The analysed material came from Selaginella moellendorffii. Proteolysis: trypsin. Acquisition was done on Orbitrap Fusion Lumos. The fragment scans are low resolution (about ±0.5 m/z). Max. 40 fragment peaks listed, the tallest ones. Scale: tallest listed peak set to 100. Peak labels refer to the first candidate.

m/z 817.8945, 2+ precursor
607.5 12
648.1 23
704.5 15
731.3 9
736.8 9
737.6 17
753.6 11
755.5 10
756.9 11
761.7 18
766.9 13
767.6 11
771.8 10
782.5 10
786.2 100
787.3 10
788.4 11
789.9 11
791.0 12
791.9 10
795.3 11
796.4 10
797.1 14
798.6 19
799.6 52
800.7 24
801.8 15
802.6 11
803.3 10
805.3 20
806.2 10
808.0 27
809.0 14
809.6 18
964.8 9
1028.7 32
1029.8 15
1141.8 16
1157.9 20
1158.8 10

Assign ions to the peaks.
  1028.7 y9
  648.1 y11²⁺
  1157.9 y10
  761.7 y13²⁺
  737.6 y7
  1141.8 b10
  1029.8 y9 isotope
  607.5 b5
  753.6 b6-NH3
  1158.8 y10 isotope

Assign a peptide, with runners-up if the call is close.
LNIHEYQGADLM(ox)SK (99%)

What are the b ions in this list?
b5 and b10.

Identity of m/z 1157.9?
The ion observed at m/z 1157.9 is y10. It represents the last 10 residues (EYQGADLMSK), charge 1+.